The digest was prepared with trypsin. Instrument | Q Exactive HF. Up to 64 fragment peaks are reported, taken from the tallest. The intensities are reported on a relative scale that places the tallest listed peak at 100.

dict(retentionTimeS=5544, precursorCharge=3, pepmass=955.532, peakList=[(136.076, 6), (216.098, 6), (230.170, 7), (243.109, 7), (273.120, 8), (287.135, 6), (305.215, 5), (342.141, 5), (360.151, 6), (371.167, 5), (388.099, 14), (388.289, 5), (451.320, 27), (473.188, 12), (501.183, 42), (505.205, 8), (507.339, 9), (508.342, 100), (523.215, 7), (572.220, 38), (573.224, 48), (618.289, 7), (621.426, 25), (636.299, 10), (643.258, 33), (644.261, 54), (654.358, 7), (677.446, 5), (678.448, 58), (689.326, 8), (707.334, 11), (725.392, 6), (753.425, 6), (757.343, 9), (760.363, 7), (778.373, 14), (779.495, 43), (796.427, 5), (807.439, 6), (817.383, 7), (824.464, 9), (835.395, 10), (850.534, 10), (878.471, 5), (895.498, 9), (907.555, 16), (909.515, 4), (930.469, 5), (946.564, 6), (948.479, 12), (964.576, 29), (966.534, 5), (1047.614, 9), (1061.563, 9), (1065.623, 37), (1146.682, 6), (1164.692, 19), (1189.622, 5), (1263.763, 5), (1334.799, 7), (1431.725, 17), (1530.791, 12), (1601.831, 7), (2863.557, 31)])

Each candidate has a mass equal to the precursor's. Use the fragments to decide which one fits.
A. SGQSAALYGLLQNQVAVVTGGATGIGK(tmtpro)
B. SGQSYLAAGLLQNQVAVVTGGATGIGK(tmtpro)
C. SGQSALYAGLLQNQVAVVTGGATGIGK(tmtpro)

Which one? B, SGQSYLAAGLLQNQVAVVTGGATGIGK(tmtpro).

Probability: 99%
Identified fragments: y1 = 451.320, y2 = 508.342, y3 = 621.426, y4 = 678.448, y5 = 779.495, y6 = 850.534, y7 = 907.555, y8 = 964.576, y9 = 1065.623, y10 = 1164.692, y11 = 1263.763, y12 = 1334.799, b3 = 273.120, b4 = 360.151, b5 = 523.215, b6 = 636.299, b7 = 707.334, b8 = 778.373, b9 = 835.395, b10 = 948.479, b11 = 1061.563, b12 = 1189.622, b14 = 1431.725, b15 = 1530.791, b16 = 1601.831, y8-H2O = 946.564, y9-H2O = 1047.614, y10-H2O = 1146.682, b4-H2O = 342.141, b5-H2O = 505.205, b6-H2O = 618.289, b7-H2O = 689.326, b8-H2O = 760.363, b9-H2O = 817.383, b10-H2O = 930.469, internal QS = 216.098, internal QN = 243.109, internal TGGA = 287.135, internal QNQ = 371.167, Y immonium = 136.076, tag ion = 305.215